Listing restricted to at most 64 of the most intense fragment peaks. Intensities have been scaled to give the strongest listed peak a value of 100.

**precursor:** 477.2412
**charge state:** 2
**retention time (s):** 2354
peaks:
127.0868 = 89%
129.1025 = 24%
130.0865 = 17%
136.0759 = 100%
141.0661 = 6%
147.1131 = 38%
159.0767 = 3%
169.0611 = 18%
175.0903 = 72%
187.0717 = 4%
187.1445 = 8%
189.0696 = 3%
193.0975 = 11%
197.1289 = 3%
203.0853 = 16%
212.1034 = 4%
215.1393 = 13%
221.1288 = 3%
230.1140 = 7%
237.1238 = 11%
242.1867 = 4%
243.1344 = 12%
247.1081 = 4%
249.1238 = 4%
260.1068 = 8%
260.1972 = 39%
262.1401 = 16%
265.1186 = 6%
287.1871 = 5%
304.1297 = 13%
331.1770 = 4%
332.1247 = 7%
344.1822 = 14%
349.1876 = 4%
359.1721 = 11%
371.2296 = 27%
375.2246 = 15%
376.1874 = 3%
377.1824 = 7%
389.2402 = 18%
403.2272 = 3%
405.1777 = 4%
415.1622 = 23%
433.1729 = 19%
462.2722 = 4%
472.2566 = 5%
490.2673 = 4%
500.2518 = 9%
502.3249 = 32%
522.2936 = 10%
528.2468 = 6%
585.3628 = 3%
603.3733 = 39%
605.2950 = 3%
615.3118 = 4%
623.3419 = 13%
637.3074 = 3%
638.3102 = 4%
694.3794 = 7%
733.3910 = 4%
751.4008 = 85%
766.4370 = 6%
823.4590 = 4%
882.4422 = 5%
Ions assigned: y1-H2O (129.1025); y1-NH3 (130.0865); y1 (147.1131); a2 (175.0903); b2 (203.0853); GAT-H2O internal (212.1034); GAT internal (230.1140); b3 (260.1068); y2 (262.1401); y3 (375.2246); FLD internal (376.1874); GATF internal (377.1824); y4 (522.2936); y5 (623.3419); y6 (694.3794); y7-H2O (733.3910); y7 (751.4008); y8 (882.4422)
Top candidate: AMGATFLDK
Match probability: 99%
Modified residues: none | Molecular formula: C42H68N10O13S | Cleavages seen: 8 of 8 | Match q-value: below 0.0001 | Protein: Proline--tRNA ligase (proS, A0AA86ALQ0) | Protein positions: 422-430 | Protein's organism: Sulfurospirillum multivorans | Order not shown by the fragments: none

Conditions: Species listed for the study: Sulfurospirillum multivorans and Sulfurospirillum cavolei NBRC 109482. Recorded for this sample: material: cells; extract: crude extract, short SDS gel cleanup. The protein sample was treated with trypsin for digestion. Note that the data were acquired on Orbitrap Fusion with HCD fragmentation.